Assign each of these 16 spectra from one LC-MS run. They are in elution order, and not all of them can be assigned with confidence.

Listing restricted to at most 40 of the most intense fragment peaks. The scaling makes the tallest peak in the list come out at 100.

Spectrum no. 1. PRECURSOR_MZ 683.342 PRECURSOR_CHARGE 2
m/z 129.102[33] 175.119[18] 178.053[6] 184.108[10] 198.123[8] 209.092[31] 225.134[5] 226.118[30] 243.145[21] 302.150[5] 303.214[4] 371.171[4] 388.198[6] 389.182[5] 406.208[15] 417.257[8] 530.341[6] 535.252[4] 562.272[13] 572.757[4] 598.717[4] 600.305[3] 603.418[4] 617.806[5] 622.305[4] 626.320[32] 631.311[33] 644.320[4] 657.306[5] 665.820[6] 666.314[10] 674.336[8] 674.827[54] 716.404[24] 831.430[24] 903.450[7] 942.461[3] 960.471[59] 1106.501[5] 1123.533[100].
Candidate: NKYEDE[Carbamidomethyl]INKR (0.75)
Measured neutral mass: 1364.669 Da
Assigned peaks: y1 175.119, b2-H2O 225.134, b2-NH3 226.118, b2 243.145, y2 303.214, b3-H2O 388.198, b3-NH3 389.182, b3 406.208, y3 417.257, y4 530.341, b4 535.252, y8²⁺ 562.272, y9-NH3²⁺ 617.806, y9²⁺ 626.320, p-H2O²⁺ 674.336, p-NH3²⁺ 674.827, y5 716.404, y6 831.430, y7-H2O 942.461, y7 960.471, y8-NH3 1106.501, y8 1123.533

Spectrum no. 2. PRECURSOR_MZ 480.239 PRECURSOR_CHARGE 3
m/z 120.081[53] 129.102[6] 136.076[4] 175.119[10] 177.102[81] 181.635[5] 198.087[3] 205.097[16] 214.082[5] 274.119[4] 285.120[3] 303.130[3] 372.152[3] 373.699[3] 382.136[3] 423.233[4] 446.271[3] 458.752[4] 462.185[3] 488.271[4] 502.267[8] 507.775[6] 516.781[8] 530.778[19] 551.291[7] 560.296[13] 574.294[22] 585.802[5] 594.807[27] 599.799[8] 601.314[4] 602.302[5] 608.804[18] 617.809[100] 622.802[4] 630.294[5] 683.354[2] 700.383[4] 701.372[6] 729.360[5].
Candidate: GFSSGSAVVSGGS[Formyl]RR (0.60); GFSSGSAVVS[Formyl]GGSRR (0.25)
Measured neutral mass: 1437.695 Da
Assigned peaks (best match): F immonium 120.081, y1 175.119, a2 177.102, b2 205.097, b3-H2O 274.119, int(SGSA) 303.130, y7²⁺ 373.699, y8²⁺ 423.233, y9²⁺ 458.752, y10²⁺ 502.267, y11²⁺ 530.778, y12²⁺ 574.294, y13-H2O²⁺ 608.804, y13²⁺ 617.809, y6-NH3 630.294, y7-NH3 729.360

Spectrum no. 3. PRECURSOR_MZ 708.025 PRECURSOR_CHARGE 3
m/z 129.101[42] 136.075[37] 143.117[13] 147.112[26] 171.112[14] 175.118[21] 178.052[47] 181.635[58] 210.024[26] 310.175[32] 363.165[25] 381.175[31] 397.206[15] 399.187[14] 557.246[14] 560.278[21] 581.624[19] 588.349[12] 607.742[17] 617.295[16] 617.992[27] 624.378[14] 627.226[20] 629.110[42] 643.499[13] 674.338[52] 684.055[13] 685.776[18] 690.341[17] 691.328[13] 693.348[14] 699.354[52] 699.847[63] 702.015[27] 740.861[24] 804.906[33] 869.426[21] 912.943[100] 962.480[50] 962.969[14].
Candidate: TPVSEKVTK[Methyl]C[Carbamidomethyl]C[Carbamidomethyl]TESLVNR (0.25); TPVSEKVTKC[Carbamidomethyl]C[Carbamidomethyl]TE[Methyl]SLVNR (0.15)
Measured neutral mass: 2121.053 Da
Assigned peaks (best match): a2 171.112, y1 175.118, y5 588.349, y17³⁺ 674.338, y11²⁺ 691.328, p-H2O³⁺ 702.015, y12²⁺ 740.861, y13²⁺ 804.906, y14²⁺ 869.426, y15²⁺ 912.943, y16²⁺ 962.480

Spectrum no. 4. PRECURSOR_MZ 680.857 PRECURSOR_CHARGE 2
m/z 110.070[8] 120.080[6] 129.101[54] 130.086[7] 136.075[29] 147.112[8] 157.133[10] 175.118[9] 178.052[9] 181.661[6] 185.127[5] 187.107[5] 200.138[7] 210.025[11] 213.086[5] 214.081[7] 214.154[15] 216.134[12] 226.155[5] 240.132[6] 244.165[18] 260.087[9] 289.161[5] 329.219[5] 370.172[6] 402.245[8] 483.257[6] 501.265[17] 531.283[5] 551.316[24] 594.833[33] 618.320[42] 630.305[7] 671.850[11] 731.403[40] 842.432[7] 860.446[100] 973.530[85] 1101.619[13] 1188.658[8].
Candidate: no confident match
Measured neutral mass: 1359.699 Da

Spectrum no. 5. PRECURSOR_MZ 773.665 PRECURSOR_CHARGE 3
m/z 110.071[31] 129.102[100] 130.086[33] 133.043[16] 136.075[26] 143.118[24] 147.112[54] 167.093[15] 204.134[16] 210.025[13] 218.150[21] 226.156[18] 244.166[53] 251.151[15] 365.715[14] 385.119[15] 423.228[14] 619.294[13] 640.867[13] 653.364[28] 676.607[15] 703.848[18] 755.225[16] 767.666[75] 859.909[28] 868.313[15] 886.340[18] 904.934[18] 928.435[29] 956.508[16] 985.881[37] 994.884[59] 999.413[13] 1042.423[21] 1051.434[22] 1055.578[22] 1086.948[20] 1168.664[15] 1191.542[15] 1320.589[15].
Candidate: no peptide assigned
Measured neutral mass: 2317.973 Da

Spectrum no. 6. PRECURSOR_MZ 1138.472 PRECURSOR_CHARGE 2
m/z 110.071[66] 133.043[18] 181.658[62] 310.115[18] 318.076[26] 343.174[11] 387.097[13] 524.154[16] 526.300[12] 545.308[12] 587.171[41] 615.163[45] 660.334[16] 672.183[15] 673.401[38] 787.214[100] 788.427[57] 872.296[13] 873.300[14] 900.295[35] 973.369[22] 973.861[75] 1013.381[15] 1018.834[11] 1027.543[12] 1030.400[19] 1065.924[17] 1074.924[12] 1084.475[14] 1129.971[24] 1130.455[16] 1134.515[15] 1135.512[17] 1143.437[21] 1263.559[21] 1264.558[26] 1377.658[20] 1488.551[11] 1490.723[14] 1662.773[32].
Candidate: [Formyl]-EC[Carbamidomethyl]C[Carbamidomethyl]HGDLLEC[Carbamidomethyl]ADDRADLAK (0.90)
Elemental formula: C89H142N28O36S3 | Share of listed intensity explained: 61% | Backbone bonds with an ion: 10 of 18 | Measured neutral mass: 2274.929 Da
Assigned peaks: H immonium 110.071, C(cam) immonium 133.043, int(HGD) 310.115, b2 318.076, int(DRA) 343.174, a4 587.171, b4 615.163, b5 672.183, y6 673.401, b6 787.214, y7 788.427, a7 872.296, a7 13C 873.300, b7 900.295, b16²⁺ 973.369, b8 1013.381, p-NH3²⁺ 1129.971, y10 1134.515, y10 13C 1135.512, y11 1263.559, y11 13C 1264.558

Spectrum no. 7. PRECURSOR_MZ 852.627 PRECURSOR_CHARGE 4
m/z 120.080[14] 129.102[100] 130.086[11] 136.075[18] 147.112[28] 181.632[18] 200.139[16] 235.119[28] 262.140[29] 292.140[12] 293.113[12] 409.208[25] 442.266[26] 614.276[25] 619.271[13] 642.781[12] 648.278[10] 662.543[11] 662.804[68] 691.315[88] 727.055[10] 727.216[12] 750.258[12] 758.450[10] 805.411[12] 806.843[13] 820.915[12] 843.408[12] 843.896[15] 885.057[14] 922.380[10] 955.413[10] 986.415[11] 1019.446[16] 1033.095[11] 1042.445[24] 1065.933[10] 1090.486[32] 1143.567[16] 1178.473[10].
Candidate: LAKEYEATLEEC[Carbamidomethyl]C[Carbamidomethyl]AKD[Carbamidomethyl]DPHAC[Carbamidomethyl]YSTVFDK (0.15); LAKEYEATLEEC[Carbamidomethyl]C[Carbamidomethyl]AKDD[Carbamidomethyl]PHAC[Carbamidomethyl]YSTVFDK (0.15); LAKEYEATLEEC[Carbamidomethyl]C[Carbamidomethyl]AK[Carbamidomethyl]DDPHAC[Carbamidomethyl]YSTVFDK (0.05)
Measured neutral mass: 3406.479 Da
Assigned peaks (best match): F immonium 120.080, y1-H2O 129.102, y1-NH3 130.086, Y immonium 136.075, y1 147.112, int(AK) 200.139, int(PH) 235.119, y2 262.140, int(EY) 293.113, y3 409.208, b4 442.266, y10²⁺ 614.276, y11²⁺ 662.804, b7 805.411, y8 1019.446, b17²⁺ 1042.445, y17²⁺ 1065.933, y9 1090.486

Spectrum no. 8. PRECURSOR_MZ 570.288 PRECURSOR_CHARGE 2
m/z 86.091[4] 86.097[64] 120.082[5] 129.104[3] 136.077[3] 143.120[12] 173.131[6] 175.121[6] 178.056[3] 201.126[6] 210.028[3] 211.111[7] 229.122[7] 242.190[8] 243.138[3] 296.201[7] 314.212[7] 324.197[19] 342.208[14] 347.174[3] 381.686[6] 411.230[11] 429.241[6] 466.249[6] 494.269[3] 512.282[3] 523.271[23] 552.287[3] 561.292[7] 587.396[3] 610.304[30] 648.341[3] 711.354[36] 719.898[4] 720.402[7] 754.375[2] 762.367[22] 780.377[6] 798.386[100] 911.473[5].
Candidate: [Formyl]-ISISTSGGSFR (0.80); IS[Formyl]ISTSGGSFR (0.10)
Measured neutral mass: 1138.561 Da
Assigned peaks (best match): L/I immonium 86.097, F immonium 120.082, y1 175.121, a2 201.126, b2-H2O 211.111, b2 229.122, a3 314.212, b3-H2O 324.197, b3 342.208, y7-H2O²⁺ 347.174, b4-H2O 411.230, b4 429.241, y4 466.249, b5-H2O 512.282, y5 523.271, p-H2O²⁺ 561.292, y6 610.304, y7 711.354, y8-H2O 780.377, y8 798.386, y9 911.473

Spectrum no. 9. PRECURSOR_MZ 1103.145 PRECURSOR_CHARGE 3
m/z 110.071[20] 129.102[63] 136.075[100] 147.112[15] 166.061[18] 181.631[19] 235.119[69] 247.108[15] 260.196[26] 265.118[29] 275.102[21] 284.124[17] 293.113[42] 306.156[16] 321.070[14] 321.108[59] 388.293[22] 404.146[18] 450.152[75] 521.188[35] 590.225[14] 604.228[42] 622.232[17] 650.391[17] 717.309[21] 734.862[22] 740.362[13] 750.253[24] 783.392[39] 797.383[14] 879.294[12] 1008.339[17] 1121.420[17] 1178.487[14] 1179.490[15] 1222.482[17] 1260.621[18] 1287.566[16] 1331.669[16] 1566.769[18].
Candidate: [Formyl]-EYEATLEEC[Carbamidomethyl]C[Carbamidomethyl]AKDDPHAC[Carbamidomethyl]YSTVFDKLK (0.40)
Measured neutral mass: 3306.413 Da
Assigned peaks: H immonium 110.071, y1-H2O 129.102, Y immonium 136.075, y1 147.112, int(PH) 235.119, y2 260.196, a2 293.113, int(PHA) 306.156, int(C[Carbamidomethyl]C[Carbamidomethyl]) 321.070, b2 321.108, y3 388.293, b3 450.152, b4 521.188, b5-H2O 604.228, b5 622.232, y5 650.391, b6-H2O 717.309, y12²⁺ 734.862, y13²⁺ 783.392, y10 1260.621, y11 1331.669

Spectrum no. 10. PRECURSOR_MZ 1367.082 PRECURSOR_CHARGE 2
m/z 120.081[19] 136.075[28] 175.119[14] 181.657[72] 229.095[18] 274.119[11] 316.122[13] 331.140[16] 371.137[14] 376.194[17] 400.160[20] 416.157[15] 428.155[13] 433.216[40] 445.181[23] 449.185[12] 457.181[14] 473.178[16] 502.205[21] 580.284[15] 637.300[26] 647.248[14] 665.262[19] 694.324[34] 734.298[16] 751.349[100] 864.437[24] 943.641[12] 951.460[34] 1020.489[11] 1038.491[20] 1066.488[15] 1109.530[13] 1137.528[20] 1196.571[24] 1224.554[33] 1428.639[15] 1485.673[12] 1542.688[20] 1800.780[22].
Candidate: GGGGSFGYSYGGGSGGGFS[Formyl]ASSLGGGFGGGSR (0.70); GGGGSFGYSYGGGSGGGFSAS[Formyl]SLGGGFGGGSR (0.15)
Measured neutral mass: 2732.149 Da
Assigned peaks (best match): F immonium 120.081, Y immonium 136.075, y1 175.119, b4 229.095, b5 316.122, y4 376.194, y5 433.216, b6-H2O 445.181, b7-H2O 502.205, y6 580.284, y7 637.300, b8-H2O 665.262, y8 694.324, y9 751.349, y10 864.437, y11 951.460, y12-H2O 1020.489, y12 1038.491, y13 1109.530, y14 1224.554, y16 1428.639, y17 1485.673, y18 1542.688, y22 1800.780

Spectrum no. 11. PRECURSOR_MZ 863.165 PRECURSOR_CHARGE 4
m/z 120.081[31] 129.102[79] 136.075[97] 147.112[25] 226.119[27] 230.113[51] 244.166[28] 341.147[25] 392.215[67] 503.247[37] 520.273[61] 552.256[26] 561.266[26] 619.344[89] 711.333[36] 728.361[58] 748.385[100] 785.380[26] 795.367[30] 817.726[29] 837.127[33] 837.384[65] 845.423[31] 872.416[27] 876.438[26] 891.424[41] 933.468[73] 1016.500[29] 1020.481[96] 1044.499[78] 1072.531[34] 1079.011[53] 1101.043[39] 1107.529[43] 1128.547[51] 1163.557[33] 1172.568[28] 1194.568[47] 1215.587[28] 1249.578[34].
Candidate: KDIENQYETQITQIEH[Carbamidomethyl]EVSSSGQEVQSSAK (0.30); KDIENQYETQITQIE[Carbamidomethyl]HEVSSSGQEVQSSAK (0.20); KDIENQYETQITQIEHE[Carbamidomethyl]VSSSGQEVQSSAK (0.20)
Measured neutral mass: 3448.631 Da
Assigned peaks (best match): y1-H2O 129.102, Y immonium 136.075, y1 147.112, b2-H2O 226.119, int(TQ) 230.113, y4 392.215, y5-NH3 503.247, y5 520.273, b9-H2O²⁺ 552.256, b9²⁺ 561.266, y6 619.344, b6-NH3 711.333, b6 728.361, y7 748.385, y8 876.438, b7 891.424, y9 933.468, y19²⁺ 1044.499, b17²⁺ 1079.011, y20²⁺ 1101.043, y11 1107.529, b18²⁺ 1128.547, b19-NH3²⁺ 1163.557, y12 1194.568, b20²⁺ 1215.587, b10 1249.578

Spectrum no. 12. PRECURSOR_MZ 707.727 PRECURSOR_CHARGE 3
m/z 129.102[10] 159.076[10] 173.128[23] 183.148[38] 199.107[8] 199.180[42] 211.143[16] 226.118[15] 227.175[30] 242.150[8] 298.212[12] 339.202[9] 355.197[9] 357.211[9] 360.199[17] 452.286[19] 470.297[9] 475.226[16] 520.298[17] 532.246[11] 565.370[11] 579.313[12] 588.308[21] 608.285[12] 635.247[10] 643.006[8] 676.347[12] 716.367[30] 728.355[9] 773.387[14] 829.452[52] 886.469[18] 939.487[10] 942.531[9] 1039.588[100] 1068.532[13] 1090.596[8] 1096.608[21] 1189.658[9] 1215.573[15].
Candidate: IIAATIE[Carbamidomethyl]NAQPILQIDNAR (0.70)
Measured neutral mass: 2120.159 Da
Assigned peaks: int(PI-CO) 183.148, a2 199.180, int(PI) 211.143, int(QP) 226.118, b2 227.175, int(LQ) 242.150, b3 298.212, int(QPI) 339.202, int(IAAT) 357.211, y3 360.199, b5-H2O 452.286, b5 470.297, y4 475.226, y9²⁺ 520.298, b6-H2O 565.370, y5 588.308, y6 716.367, y7 829.452, y17-NH3²⁺ 939.487, y8 942.531, y9 1039.588

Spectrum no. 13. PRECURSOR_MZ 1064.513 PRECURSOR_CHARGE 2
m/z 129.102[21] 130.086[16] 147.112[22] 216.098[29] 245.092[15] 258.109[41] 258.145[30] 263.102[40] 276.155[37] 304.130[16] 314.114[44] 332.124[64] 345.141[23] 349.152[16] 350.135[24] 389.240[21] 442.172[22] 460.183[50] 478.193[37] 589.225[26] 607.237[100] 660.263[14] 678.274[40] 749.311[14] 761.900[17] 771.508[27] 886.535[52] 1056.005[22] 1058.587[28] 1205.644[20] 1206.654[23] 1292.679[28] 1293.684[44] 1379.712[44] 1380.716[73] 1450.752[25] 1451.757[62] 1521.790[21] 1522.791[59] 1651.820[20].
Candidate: [Formyl]-FSSQEAASSFGDDRLLIEK (0.90)
Elemental formula: C92H142N24O34 | Share of listed intensity explained: 81% | Backbone bonds with an ion: 14 of 18 | Measured neutral mass: 2127.011 Da
Assigned peaks: y1-H2O 129.102, y1-NH3 130.086, y1 147.112, int(SQ) 216.098, b2-H2O 245.092, int(QE) 258.109, y2-H2O 258.145, b2 263.102, y2 276.155, b3-H2O 332.124, int(SQE) 345.141, b3 350.135, y3 389.240, b4-H2O 460.183, b4 478.193, b5-H2O 589.225, b5 607.237, b6-H2O 660.263, b6 678.274, b7 749.311, y6 771.508, y7 886.535, p-NH3²⁺ 1056.005, y9 1058.587, y10 1205.644, y10 13C 1206.654, y11 1292.679, y11 13C 1293.684, y12 1379.712, y12 13C 1380.716, y13 1450.752, y14 1521.790

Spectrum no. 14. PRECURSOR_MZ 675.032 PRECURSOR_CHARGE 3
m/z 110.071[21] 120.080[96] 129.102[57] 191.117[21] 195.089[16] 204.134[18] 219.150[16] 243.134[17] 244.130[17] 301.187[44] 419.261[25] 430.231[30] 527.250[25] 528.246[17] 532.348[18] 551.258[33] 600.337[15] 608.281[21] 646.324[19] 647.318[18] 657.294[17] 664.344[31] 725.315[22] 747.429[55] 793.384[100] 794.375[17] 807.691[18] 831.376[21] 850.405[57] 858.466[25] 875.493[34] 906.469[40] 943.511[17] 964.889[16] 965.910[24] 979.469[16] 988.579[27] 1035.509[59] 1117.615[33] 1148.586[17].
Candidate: HGVQELEIELQSQLSK[Carbamidomethyl]K (0.65); HGVQELEIELQSQLSKK[Carbamidomethyl] (0.10)
Measured neutral mass: 2022.074 Da
Assigned peaks (best match): H immonium 110.071, y1-H2O 129.102, b2 195.089, int(EL) 243.134, y3 419.261, y4 532.348, b5 551.258, b6-H2O 646.324, b6-NH3 647.318, b6 664.344, y6 747.429, b7 793.384, y7-NH3 858.466, y7 875.493, b8 906.469, y16²⁺ 943.511, y8 988.579, b9 1035.509, y9 1117.615, b10 1148.586

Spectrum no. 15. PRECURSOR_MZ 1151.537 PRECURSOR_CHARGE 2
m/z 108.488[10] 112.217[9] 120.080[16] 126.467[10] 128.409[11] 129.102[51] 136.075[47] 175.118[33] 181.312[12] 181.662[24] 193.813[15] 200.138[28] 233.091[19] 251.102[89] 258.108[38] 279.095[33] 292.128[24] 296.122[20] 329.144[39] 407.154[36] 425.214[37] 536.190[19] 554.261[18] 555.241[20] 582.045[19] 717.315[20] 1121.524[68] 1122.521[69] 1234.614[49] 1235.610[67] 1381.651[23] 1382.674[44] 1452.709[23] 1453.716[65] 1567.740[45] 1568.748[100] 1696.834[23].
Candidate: N[Deamidated]YQEAKDAFLGSFLYEYSR (0.95)
Elemental formula: C106H148N24O34 | Share of listed intensity explained: 73% | Backbone bonds with an ion: 12 of 18 | Measured neutral mass: 2301.059 Da
Assigned peaks: F immonium 120.080, Y immonium 136.075, y1 175.118, int(AK) 200.138, a2 251.102, int(QE) 258.108, b2 279.095, int(YQ) 292.128, int(QEA) 329.144, b3 407.154, y3 425.214, b4 536.190, y4 554.261, y5 717.315, y9 1121.524, y9 13C 1122.521, y10 1234.614, y10 13C 1235.610, y11 1381.651, y12 1452.709, y13 1567.740, b14-NH3 1568.748

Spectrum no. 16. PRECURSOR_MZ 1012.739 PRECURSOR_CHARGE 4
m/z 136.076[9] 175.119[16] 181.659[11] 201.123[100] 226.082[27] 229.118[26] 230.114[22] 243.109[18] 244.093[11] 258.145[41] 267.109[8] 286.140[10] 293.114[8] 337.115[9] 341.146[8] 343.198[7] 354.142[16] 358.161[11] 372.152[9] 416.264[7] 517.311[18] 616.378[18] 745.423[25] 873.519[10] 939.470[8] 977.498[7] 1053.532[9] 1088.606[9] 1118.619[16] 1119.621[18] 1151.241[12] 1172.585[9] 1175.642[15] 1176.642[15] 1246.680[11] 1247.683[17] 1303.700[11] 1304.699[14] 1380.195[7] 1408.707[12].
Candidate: DIENQYETQITQIEH[Carbamidomethyl]EVSSSGQEVQSSAKEVTQLR (0.10); DIENQYE[Carbamidomethyl]TQITQIEHEVSSSGQEVQSSAKEVTQLR (0.05); DIENQYETQITQIE[Carbamidomethyl]HEVSSSGQEVQSSAKEVTQLR (0.05); DIENQYETQITQIEHE[Carbamidomethyl]VSSSGQEVQSSAKEVTQLR (0.05)
Measured neutral mass: 4046.927 Da
Assigned peaks (best match): Y immonium 136.076, y1 175.119, a2 201.123, int(EN-H2O) 226.082, b2 229.118, int(TQ) 230.114, int(NQ) 243.109, int(EN) 244.093, int(KE) 258.145, int(YE) 293.114, int(TQI) 343.198, int(ENQ-H2O) 354.142, b3 358.161, int(ENQ) 372.152, y3 416.264, y4 517.311, y5 616.378, y6 745.423, y7 873.519, y10 1118.619, y10 13C 1119.621, y11 1246.680

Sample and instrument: Source species: Mus musculus. Experimental condition: material: keratinocytes; genotype: Cre-inducible TurboID-MAP3K1 transgenic. Protease used: trypsin. MS/MS on Orbitrap Eclipse, fragmentation by HCD.